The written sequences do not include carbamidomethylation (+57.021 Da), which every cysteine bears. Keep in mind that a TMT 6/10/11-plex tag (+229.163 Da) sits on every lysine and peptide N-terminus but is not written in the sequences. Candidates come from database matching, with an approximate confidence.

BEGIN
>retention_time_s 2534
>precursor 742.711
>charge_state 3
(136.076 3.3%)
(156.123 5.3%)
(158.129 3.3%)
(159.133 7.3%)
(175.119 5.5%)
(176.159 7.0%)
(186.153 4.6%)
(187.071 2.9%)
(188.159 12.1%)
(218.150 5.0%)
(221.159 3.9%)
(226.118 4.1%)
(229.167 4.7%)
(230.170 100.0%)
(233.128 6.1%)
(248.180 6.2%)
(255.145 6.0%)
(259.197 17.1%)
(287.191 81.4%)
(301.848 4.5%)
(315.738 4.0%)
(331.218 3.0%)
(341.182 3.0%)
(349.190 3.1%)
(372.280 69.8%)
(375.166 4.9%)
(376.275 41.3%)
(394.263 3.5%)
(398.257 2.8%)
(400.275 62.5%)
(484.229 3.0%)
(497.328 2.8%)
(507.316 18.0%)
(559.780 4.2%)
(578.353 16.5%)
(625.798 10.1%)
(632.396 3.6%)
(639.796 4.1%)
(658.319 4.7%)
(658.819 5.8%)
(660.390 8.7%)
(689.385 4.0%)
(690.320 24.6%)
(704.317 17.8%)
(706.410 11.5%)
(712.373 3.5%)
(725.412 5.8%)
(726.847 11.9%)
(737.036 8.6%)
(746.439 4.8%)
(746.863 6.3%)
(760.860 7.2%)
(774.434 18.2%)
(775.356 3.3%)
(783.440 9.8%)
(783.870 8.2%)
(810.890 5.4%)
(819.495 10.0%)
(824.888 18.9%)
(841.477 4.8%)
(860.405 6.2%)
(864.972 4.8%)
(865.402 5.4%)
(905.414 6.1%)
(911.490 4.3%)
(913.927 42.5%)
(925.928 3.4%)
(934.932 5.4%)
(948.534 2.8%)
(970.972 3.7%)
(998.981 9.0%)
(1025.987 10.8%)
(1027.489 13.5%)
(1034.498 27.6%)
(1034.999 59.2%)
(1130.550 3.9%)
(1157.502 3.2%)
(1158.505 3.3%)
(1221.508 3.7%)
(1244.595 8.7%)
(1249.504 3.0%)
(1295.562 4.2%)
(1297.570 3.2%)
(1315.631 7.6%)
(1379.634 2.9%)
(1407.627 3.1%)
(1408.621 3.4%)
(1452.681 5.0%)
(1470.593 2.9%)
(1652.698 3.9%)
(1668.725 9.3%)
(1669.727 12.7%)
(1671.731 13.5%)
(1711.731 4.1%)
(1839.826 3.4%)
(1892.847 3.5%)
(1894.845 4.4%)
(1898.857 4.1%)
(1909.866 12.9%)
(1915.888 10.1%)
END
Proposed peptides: unassigned
Observed mass: 2225.111 Da

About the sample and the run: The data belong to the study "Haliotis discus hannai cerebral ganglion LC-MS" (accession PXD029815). The material is from Haliotis discus hannai. Sample details: run type: fraction series; material: cerebral ganglion; time of day: 00:00 (group D) and 12:00 (group L) mixed in TMT set. The enzyme used for digestion was trypsin. Which instrument and fragmentation? LTQ FT and HCD.